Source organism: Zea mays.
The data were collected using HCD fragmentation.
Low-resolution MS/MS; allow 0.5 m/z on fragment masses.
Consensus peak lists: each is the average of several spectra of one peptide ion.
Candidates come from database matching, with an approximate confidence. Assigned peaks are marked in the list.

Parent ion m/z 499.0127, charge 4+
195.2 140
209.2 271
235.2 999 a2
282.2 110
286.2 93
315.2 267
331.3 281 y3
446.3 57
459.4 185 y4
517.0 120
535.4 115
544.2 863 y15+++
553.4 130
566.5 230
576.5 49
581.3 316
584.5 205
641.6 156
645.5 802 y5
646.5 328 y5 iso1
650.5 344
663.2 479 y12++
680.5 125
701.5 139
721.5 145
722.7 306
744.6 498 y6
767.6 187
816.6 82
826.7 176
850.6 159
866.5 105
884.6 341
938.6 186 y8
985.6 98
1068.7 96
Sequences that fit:
* VYTPAHTGVEGHVWQLAK (0.90)
Formula: C92H137N25O25; Bond coverage: 7 of 17